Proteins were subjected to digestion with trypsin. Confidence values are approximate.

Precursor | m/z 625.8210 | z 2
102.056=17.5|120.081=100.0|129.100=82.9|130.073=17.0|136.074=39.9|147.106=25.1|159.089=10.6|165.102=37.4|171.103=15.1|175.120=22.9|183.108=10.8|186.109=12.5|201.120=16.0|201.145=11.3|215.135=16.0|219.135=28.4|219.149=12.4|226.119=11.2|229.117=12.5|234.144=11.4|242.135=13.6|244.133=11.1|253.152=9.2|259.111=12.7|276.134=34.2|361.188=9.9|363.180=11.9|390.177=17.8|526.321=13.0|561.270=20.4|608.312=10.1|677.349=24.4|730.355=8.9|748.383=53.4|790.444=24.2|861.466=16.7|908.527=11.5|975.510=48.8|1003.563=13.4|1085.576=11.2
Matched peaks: 120.08 immonium F | 748.38 y7+ | 975.51 y9+ | 276.13 b2+ | 677.35 y6+ | 390.18 b3+ | 102.06 immonium E | 861.47 y8+ | 234.14 y2+
Leading candidate: FQNIASQVESK (almost certain)
Chemical formula: C54H87N15O19 | Mass error: -2.3 ppm | Intensity explained: 37% | Backbone bonds with an ion: 5 of 10 | Order taken from the database: F1-Q2, S6-E9, S10-K11